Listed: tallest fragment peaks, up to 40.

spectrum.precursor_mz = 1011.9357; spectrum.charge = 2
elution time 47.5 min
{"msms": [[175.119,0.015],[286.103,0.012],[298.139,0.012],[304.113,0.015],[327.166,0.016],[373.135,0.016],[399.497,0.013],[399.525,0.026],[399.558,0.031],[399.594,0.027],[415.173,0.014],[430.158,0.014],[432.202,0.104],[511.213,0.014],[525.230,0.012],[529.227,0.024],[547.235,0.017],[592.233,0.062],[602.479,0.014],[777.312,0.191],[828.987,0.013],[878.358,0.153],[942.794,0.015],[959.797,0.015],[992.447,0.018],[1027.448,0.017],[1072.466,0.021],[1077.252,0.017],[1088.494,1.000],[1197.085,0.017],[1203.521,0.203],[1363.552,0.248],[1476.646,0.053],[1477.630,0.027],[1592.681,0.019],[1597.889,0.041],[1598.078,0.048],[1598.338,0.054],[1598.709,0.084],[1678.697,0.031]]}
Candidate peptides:
- VGSTSDLC(+57.02)DPLTGQC(+57.02)PC(+57.02)R [very high]
Mass error: -1.8 ppm
Explained intensity: 75%
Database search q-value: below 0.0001
Order not fixed by the main ion series: V1-T4, S5-D6, P10-L11, G13-Q14, C15-C17
Labelled peaks: {"y1": 175.119, "int. TSD-H2O": 286.103, "int. TSD": 304.113, "b4-H2O": 327.166, "y3-NH3": 415.173, "b6-H2O": 529.227, "b6": 547.235, "y4": 592.233, "y6": 777.312, "y7": 878.358, "y9": 1088.494, "y10": 1203.521, "y11": 1363.552, "y12": 1476.646, "y14": 1678.697}

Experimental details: The analysed material came from Schistosoma mansoni. Reanalysis of shotgun proteomics data from dissected esophageal fragments of adult Schistosoma mansoni worms, aimed at characterising esophageal gland proteins (such as MEG proteins) as potential vaccine antigens. The original design compared esophageal fragments with the posterior male body as a reference proteome. Peptides were produced with trypsin as the protease. Acquisition was done on Q Exactive HF.